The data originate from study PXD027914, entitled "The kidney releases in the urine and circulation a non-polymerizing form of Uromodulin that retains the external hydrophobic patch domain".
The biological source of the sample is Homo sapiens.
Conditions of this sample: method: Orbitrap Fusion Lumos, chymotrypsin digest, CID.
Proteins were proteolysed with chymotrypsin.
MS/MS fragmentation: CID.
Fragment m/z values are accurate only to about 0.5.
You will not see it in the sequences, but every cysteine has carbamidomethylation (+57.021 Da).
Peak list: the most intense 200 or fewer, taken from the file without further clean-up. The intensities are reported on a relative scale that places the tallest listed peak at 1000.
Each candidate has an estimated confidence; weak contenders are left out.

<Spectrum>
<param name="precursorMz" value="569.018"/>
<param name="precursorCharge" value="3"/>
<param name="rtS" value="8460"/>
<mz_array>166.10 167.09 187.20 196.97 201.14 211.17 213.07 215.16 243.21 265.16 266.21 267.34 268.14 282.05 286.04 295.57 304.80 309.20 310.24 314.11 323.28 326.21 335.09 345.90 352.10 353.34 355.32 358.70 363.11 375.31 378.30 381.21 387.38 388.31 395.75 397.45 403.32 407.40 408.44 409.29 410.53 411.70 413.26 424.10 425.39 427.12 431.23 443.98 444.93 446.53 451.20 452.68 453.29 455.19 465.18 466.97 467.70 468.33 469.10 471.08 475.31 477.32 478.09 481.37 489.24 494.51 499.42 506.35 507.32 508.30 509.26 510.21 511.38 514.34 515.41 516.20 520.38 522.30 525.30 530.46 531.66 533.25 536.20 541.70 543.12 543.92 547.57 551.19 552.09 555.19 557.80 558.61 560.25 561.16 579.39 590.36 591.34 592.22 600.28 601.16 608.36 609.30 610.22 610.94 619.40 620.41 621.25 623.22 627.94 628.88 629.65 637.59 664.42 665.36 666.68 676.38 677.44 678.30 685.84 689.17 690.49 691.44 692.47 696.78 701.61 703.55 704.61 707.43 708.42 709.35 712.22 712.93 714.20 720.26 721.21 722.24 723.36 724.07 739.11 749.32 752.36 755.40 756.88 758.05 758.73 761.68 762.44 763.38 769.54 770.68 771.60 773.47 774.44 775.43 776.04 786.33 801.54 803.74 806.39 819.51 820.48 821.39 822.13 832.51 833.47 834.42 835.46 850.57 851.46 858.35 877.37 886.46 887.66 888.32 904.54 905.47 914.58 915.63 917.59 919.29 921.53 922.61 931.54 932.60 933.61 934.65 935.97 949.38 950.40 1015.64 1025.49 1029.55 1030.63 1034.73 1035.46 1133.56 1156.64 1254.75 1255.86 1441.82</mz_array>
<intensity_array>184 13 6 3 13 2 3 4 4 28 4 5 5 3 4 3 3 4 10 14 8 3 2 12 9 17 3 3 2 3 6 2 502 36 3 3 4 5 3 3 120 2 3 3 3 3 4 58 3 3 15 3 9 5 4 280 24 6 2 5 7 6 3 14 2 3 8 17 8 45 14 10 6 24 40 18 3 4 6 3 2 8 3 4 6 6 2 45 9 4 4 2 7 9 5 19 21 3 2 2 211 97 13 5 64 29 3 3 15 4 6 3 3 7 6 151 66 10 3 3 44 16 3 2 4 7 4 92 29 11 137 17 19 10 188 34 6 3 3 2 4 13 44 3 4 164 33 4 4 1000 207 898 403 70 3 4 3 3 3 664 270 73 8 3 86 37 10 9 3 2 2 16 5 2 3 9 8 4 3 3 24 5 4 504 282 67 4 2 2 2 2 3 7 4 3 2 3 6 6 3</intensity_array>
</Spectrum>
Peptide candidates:
* VPLPVIAELPPKVSVF: 0.90
Calculated monoisotopic mass: 1704.0226 Da
Bond coverage: 7 of 15
Cleavage: one end was not made by the enzyme
Assignments:
- y1, 166.10
- y2, 265.16
- y7(2+), 387.38
- b8(2+), 410.53
- y8(2+), 443.98
- b9(2+), 466.97
- y9(2+), 508.30
- b10(2+), 515.41
- b6, 619.40
- b6 iso1, 620.41
- y6, 676.38
- b7, 690.49
- b7 iso1, 691.44
- b14-H2O(2+), 712.22
- b14(2+), 721.21
- b15-H2O(2+), 761.68
- b15(2+), 770.68
- y7, 773.47
- y7 iso1, 774.44
- b8, 819.51
- b8 iso1, 820.48
- b9, 932.60
- b9 iso1, 933.61